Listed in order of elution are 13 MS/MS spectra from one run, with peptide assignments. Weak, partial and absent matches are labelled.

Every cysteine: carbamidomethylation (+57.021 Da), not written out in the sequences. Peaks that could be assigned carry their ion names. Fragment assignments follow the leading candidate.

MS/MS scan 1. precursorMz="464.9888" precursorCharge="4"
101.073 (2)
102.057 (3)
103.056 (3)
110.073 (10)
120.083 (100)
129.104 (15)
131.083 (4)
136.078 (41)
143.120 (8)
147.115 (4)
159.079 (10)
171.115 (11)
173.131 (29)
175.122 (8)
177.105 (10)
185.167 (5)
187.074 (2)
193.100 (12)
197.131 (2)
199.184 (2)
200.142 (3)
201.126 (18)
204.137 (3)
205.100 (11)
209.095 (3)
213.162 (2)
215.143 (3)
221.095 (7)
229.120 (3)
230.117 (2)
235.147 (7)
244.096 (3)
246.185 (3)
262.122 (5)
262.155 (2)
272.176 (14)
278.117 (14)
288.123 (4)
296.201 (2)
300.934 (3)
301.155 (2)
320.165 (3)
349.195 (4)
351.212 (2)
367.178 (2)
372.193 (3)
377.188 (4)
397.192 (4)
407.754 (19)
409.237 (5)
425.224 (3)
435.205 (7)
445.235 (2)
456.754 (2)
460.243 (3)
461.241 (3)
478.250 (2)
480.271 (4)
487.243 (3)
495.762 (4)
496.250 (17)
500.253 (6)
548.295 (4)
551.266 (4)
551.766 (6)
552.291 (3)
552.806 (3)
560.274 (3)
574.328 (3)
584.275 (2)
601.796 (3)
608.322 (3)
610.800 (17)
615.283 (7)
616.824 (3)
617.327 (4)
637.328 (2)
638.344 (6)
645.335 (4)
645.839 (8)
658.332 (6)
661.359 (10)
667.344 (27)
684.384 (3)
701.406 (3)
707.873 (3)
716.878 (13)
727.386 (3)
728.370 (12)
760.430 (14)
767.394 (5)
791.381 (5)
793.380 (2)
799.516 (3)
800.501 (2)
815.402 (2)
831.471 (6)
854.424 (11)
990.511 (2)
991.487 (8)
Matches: no peptide assigned

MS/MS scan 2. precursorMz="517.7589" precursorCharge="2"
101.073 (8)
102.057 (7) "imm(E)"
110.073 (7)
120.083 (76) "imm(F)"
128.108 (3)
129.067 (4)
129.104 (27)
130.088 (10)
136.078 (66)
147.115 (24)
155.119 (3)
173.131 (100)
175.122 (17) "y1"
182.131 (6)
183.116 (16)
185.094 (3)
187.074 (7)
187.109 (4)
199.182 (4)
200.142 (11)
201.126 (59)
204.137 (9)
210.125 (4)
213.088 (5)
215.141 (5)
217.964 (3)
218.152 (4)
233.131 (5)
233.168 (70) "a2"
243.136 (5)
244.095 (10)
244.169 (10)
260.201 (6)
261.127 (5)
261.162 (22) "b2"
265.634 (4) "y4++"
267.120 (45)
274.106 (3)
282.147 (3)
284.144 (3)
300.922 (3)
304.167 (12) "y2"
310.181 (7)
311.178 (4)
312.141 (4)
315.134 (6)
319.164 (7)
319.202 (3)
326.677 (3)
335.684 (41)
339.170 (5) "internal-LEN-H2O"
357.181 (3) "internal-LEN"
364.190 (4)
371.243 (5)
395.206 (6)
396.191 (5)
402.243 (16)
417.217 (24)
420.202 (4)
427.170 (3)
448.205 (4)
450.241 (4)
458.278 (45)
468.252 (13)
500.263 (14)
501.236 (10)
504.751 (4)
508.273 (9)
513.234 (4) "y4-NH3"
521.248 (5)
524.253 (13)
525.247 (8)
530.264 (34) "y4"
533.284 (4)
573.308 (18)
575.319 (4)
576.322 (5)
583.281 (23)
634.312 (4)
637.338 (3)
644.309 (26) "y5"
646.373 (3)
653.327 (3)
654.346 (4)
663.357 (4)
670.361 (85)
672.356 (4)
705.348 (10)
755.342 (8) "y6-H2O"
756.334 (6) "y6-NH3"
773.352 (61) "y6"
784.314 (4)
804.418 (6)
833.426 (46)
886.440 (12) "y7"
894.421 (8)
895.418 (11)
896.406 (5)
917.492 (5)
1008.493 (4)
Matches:
#1 FLENPEER as its M+1 isotope	0.99
PTMs: none; Molecular formula: C45H68N12O16; Intensity explained: 26%

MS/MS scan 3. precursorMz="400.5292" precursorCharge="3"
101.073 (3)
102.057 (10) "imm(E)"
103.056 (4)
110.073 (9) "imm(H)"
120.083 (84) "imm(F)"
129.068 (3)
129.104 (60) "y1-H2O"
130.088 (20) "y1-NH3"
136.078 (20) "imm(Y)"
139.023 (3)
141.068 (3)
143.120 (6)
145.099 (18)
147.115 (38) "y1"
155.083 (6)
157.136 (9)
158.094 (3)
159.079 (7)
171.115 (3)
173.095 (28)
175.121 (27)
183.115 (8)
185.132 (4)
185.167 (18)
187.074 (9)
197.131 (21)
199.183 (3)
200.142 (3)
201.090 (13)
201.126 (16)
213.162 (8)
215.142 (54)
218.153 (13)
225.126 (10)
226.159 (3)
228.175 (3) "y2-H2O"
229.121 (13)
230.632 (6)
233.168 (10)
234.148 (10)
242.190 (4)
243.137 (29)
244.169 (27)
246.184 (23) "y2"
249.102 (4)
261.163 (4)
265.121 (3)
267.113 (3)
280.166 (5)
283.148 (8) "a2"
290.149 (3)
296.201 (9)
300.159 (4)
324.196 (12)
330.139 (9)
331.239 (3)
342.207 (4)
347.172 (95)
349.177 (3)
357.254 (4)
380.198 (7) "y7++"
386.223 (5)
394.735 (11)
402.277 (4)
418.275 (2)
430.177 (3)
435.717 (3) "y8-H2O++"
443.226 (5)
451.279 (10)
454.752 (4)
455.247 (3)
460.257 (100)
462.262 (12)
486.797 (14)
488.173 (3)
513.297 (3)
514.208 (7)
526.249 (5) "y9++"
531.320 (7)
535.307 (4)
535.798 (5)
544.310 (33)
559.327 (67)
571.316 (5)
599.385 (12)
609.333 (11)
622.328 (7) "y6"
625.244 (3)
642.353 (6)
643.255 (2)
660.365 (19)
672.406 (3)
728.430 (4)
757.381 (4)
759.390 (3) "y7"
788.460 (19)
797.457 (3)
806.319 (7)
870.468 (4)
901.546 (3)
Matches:
#1 FYEHGGFDVK as its M+1 isotope	0.90
PTMs: none; Molecular formula: C57H75N13O16; Intensity explained: 24%

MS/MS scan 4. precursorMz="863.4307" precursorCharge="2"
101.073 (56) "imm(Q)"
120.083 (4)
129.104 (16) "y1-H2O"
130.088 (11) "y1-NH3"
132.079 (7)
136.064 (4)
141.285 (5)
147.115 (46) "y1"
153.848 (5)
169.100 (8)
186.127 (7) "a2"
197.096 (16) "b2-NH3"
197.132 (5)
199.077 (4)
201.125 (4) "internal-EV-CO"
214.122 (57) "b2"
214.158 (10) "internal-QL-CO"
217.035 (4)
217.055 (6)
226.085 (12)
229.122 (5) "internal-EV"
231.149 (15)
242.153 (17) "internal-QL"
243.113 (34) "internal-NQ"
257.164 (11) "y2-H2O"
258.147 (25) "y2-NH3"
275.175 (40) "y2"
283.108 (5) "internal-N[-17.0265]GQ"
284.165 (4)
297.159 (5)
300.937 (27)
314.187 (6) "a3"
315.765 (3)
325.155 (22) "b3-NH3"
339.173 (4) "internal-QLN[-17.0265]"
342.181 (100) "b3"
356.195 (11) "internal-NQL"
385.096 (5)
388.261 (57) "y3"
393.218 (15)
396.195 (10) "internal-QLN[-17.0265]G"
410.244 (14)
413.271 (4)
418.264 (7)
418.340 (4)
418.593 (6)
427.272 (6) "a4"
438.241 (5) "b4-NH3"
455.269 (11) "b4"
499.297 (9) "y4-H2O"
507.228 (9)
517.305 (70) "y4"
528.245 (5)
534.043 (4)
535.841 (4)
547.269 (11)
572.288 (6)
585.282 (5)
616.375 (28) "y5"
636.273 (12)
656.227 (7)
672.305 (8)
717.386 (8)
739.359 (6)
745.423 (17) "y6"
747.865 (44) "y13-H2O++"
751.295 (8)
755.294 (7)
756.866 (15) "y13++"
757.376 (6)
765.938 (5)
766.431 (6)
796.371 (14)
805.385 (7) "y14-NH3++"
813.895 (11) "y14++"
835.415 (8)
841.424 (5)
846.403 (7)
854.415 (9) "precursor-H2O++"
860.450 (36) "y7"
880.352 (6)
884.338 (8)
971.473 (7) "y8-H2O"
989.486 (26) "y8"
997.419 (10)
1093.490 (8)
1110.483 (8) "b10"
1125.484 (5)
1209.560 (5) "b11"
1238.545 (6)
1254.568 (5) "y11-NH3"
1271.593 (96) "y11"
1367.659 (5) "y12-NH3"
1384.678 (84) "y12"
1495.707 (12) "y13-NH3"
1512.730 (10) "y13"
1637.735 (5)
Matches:
#1 VNQLN[-17.0265]GQEDEVELQK	0.50
#2 VNQLNGQ[-17.0265]EDEVELQK	0.25
The peaks do not settle the modification site.

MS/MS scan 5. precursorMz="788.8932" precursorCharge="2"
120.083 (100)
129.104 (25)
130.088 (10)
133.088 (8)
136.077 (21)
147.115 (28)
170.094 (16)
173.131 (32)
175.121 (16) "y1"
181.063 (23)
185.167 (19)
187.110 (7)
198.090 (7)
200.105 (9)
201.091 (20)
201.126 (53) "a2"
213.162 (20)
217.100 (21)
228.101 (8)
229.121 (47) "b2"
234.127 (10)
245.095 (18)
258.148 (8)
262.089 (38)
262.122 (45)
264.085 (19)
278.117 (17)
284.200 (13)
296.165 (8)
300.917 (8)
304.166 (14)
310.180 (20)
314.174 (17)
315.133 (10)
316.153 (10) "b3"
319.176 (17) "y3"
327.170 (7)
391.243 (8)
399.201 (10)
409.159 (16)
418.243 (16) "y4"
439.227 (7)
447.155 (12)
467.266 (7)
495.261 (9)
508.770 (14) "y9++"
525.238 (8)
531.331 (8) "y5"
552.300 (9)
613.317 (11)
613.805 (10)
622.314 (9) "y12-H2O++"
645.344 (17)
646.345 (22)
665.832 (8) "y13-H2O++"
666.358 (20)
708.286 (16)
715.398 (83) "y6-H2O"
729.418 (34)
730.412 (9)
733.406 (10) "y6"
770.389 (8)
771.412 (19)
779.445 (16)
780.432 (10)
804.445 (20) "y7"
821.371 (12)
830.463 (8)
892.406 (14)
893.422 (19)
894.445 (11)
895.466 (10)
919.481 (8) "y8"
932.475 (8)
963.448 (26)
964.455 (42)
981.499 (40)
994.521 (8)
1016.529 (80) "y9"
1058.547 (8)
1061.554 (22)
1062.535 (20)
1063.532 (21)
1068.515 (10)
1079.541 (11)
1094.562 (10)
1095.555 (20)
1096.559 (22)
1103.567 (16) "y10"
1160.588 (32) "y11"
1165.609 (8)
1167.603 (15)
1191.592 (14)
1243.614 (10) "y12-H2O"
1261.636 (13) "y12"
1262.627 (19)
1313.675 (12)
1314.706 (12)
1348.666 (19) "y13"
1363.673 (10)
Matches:
#1 VESTGSPDAW[+15.9949]IVSGR	0.90
PTMs: oxidation on W10; Molecular formula: C67H105N19O25; Intensity explained: 27%

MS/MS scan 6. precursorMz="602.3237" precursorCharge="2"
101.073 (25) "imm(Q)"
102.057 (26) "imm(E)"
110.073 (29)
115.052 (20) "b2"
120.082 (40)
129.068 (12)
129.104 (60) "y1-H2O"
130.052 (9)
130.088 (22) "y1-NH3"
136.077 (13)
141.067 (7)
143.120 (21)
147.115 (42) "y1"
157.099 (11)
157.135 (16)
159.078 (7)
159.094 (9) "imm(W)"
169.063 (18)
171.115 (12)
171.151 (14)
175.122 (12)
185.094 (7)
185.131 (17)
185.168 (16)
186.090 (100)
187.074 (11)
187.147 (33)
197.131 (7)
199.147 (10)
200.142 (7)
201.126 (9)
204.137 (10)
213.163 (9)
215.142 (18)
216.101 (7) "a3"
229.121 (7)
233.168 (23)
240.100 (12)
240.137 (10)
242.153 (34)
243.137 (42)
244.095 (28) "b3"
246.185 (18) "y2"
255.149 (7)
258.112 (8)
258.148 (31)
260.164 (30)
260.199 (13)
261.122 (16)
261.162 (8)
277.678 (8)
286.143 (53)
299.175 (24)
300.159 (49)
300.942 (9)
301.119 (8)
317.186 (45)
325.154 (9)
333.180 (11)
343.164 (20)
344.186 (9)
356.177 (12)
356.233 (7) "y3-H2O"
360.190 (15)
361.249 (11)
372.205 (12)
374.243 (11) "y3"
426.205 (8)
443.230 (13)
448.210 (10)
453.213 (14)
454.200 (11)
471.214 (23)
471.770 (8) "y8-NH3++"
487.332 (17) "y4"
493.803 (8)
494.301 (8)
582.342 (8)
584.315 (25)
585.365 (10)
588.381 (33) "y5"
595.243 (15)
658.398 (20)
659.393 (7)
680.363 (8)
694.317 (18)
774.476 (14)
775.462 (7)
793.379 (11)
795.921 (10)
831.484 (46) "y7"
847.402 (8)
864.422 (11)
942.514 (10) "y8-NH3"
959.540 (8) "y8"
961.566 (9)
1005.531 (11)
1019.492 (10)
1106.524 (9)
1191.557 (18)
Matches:
#1 GGEQGWTLQVK as its M+1 isotope	0.99
PTMs: none; Molecular formula: C53H83N15O17; Intensity explained: 23%

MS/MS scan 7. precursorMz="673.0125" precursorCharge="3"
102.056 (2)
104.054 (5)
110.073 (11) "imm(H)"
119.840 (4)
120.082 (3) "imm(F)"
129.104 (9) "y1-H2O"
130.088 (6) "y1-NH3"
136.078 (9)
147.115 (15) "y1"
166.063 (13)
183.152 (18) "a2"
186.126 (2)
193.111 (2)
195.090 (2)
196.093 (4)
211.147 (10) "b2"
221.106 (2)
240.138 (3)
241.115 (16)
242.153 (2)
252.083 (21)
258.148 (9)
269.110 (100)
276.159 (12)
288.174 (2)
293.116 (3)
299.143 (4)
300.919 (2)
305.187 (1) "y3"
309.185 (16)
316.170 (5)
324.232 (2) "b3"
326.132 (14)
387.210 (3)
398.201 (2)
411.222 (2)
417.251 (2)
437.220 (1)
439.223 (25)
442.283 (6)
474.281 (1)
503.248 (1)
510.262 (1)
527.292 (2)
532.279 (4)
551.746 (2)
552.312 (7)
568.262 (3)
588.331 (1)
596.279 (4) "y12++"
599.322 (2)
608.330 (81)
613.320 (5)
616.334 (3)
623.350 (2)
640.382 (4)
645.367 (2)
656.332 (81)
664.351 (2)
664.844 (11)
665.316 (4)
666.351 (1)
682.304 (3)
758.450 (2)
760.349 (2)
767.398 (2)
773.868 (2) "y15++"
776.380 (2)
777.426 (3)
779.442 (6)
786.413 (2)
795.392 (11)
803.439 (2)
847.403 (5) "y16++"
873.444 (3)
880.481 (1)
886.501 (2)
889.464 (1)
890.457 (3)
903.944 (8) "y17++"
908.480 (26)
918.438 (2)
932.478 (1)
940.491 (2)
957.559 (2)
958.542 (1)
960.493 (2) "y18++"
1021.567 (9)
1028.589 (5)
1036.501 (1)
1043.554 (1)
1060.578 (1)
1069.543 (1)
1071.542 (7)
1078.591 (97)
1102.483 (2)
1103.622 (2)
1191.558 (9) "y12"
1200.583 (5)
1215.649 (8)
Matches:
#1 PIIFAFHPSAQNCSAASAK	0.75

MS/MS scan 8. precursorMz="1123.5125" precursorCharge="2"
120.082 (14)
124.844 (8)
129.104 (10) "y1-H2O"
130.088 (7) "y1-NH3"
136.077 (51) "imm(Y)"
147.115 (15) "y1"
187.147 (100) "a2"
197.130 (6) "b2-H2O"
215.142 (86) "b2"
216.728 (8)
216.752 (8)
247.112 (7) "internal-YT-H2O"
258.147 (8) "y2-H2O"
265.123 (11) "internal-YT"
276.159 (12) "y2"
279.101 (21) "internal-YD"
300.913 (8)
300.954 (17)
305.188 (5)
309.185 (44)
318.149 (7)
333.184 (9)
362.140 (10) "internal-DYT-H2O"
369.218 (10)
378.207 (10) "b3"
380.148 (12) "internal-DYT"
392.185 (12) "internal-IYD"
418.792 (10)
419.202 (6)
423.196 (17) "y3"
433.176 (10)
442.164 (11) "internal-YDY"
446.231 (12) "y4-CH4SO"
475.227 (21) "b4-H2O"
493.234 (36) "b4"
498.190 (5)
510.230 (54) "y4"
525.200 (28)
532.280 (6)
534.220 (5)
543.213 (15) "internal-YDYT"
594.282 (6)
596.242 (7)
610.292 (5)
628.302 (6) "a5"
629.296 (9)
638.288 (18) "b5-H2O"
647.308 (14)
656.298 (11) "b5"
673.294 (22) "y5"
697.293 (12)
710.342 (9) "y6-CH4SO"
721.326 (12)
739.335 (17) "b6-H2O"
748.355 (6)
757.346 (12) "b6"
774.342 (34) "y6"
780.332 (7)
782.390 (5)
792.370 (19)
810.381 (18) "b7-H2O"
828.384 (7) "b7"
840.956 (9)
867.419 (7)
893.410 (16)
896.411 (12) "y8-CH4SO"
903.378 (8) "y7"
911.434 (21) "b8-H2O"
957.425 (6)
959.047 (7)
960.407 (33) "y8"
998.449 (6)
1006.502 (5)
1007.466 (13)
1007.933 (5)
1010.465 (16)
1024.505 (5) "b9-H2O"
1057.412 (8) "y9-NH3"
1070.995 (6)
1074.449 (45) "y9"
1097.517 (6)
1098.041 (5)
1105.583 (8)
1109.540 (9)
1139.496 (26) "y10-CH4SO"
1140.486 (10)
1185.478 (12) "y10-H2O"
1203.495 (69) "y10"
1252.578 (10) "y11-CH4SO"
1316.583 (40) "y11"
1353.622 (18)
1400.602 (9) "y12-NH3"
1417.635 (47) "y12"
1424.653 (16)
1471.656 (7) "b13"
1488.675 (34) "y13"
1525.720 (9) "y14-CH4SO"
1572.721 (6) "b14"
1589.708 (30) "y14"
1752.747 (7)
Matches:
#1 TIYDYTATLENGETYSM[+15.9949]EK as its M+1 isotope	0.99
PTMs: oxidation on M17; Molecular formula: C97H145N21O38S; Intensity explained: 70%

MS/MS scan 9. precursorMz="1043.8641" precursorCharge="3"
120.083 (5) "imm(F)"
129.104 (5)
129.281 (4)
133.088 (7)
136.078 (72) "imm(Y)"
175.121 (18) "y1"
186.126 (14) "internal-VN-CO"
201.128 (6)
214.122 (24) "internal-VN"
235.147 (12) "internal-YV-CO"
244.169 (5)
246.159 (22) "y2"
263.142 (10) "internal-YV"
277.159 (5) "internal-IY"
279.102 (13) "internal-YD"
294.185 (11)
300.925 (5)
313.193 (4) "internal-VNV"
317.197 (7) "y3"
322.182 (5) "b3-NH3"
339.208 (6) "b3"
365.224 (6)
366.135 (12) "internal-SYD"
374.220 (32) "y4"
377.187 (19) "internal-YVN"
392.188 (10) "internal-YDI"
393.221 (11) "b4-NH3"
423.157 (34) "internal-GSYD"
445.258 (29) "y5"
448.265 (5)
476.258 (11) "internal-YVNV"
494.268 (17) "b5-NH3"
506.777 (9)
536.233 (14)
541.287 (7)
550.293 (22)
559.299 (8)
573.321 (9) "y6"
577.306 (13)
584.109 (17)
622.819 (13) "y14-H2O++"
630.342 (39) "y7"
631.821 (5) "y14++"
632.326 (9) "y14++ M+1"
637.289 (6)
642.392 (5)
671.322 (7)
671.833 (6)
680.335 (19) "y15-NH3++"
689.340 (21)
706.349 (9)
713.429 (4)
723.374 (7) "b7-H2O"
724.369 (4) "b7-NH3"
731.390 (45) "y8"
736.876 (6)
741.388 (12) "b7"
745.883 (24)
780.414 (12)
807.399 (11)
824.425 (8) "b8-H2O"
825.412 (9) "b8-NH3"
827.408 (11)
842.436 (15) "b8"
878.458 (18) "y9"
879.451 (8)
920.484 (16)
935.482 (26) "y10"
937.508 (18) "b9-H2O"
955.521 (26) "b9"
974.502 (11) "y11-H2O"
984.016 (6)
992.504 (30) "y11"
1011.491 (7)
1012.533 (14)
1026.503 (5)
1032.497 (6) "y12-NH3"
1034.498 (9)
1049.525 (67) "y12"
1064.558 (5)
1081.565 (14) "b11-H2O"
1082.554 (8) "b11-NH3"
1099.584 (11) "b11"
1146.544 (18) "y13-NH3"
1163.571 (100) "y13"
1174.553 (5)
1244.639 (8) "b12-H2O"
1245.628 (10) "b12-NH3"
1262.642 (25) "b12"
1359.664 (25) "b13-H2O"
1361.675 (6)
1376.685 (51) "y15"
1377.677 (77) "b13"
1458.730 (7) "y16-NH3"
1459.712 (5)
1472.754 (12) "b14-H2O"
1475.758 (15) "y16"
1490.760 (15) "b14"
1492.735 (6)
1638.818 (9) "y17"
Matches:
#1 QPLATTETLGSYDIYVNVNGGGFTGQAGAAR as its M+1 isotope	0.99
PTMs: none; Molecular formula: C136H210N38O47; Intensity explained: 77%

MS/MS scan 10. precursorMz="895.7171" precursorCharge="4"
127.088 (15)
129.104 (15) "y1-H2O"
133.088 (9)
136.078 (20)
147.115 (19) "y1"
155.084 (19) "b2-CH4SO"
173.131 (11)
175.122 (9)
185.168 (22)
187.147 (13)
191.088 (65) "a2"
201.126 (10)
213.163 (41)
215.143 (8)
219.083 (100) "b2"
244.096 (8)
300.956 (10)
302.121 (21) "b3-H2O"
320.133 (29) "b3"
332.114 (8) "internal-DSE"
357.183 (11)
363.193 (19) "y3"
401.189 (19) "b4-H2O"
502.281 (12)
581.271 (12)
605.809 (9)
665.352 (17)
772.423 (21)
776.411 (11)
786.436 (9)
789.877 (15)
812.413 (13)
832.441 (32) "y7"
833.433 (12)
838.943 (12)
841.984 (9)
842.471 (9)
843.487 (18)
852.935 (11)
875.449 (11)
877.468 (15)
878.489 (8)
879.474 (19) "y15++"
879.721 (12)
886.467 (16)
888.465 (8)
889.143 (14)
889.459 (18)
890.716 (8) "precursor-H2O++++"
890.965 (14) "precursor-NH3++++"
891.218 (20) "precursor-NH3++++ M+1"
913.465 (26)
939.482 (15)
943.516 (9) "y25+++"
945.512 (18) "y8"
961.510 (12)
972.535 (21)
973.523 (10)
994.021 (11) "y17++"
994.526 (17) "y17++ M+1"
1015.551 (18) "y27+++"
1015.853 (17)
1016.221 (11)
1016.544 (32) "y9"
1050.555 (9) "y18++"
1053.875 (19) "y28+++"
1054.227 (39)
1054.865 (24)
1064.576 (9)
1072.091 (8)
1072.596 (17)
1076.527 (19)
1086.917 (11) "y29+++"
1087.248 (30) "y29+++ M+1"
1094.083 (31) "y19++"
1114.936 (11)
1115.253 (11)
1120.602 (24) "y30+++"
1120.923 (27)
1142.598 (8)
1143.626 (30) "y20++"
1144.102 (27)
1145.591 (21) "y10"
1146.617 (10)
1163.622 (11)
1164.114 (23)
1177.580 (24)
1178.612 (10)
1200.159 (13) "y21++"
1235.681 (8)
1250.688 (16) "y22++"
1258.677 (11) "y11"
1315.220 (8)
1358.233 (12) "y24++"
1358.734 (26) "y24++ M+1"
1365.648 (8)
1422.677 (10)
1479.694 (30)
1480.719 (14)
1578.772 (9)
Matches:
#1 M[+15.9949]ATVDSEISQTLVSLNDKNKEIEALNQQVSEK as its M+2 isotope	0.98
PTMs: oxidation on M1; Molecular formula: C149H253N41O58S; Intensity explained: 45%

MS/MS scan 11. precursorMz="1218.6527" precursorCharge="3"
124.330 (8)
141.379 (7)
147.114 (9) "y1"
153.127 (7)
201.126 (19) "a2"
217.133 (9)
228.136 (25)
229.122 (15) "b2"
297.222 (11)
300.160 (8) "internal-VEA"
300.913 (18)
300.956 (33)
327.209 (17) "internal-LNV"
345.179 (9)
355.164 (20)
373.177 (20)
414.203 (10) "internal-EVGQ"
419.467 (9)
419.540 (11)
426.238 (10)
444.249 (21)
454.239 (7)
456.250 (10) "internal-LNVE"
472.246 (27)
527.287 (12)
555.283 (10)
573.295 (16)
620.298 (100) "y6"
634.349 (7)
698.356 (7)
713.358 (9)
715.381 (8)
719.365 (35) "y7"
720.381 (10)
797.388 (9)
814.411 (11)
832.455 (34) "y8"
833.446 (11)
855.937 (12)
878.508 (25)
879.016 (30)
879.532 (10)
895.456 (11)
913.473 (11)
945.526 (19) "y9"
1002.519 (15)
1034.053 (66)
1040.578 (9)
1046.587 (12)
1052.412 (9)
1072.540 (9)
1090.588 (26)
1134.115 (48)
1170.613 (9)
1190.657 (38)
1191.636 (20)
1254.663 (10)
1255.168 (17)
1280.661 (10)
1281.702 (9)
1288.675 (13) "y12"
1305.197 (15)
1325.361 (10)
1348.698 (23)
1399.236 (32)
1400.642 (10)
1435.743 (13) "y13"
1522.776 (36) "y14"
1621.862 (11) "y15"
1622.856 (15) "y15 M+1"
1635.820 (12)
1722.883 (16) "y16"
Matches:
#1 VEVGQAIYVEKLNVEAGETVSFDEVILVGGEETK as its M+3 isotope	0.85
PTMs: none; Molecular formula: C162H260N38O57; Intensity explained: 30%

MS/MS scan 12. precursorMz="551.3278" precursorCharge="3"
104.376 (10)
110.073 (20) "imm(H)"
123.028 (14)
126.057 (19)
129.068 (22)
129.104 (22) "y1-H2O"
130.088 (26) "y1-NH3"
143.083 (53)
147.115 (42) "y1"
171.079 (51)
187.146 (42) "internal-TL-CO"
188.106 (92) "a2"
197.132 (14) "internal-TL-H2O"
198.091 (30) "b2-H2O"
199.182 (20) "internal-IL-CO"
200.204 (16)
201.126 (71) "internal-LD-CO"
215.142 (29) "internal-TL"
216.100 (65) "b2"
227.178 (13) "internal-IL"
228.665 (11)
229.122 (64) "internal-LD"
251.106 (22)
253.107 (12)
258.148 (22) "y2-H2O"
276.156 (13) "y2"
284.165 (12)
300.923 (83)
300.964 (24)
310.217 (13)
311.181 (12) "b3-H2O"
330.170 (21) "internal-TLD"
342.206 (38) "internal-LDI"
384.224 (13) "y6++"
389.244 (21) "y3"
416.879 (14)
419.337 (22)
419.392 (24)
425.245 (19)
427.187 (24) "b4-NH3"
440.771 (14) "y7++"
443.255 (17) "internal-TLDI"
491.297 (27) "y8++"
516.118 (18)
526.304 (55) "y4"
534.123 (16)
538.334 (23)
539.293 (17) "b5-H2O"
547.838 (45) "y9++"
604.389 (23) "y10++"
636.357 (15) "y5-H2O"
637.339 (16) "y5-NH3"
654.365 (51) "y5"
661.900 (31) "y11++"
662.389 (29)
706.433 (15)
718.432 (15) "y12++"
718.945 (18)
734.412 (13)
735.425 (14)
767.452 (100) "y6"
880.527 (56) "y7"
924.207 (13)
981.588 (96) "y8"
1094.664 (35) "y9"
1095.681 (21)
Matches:
#1 NTLDILTLLQHLEK as its M+1 isotope	0.99
PTMs: none; Molecular formula: C74H127N19O23; Intensity explained: 68%

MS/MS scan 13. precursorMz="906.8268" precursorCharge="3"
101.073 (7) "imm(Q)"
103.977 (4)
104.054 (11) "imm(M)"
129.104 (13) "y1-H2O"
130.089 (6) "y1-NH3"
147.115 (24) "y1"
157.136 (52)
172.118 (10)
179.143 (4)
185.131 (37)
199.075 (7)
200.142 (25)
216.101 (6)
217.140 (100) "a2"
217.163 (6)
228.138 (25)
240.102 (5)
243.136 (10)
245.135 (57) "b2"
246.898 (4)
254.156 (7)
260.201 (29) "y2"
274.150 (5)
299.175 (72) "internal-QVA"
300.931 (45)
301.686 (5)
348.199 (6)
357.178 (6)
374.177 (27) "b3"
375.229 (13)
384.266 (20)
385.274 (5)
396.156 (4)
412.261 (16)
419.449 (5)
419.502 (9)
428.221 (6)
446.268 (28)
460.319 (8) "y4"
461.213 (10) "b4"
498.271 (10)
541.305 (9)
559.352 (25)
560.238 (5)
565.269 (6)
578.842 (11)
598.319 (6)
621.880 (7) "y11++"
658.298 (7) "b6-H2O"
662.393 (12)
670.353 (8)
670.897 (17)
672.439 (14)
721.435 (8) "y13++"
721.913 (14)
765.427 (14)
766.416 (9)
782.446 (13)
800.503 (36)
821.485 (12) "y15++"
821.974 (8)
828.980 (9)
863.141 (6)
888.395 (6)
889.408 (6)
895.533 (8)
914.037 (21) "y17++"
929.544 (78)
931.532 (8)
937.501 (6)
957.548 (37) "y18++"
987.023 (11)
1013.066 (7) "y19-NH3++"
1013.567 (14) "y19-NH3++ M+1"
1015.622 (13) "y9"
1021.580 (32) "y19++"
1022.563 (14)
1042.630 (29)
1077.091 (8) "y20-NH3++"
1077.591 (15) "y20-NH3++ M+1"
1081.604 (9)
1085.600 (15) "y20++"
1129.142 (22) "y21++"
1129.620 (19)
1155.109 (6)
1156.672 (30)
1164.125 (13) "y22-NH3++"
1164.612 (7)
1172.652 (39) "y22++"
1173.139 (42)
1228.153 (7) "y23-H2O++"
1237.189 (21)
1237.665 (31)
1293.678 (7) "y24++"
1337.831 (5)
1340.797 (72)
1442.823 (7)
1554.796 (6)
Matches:
#1 MLESSQQSGQSLAQQVANKIESLIK as its M+1 isotope	0.98
PTMs: none; Molecular formula: C114H197N33O41S; Intensity explained: 39%

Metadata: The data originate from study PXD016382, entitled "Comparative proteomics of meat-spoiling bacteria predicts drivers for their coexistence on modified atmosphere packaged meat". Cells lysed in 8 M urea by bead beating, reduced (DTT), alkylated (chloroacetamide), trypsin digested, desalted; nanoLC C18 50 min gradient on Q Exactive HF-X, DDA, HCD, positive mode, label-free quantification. Conditions of this sample: material: bacterial cells; medium: meat simulation medium; time: exponential growth phase. Protein digestion was performed with trypsin. Fragmentation was carried out by HCD, with Q Exactive HF-X as the instrument.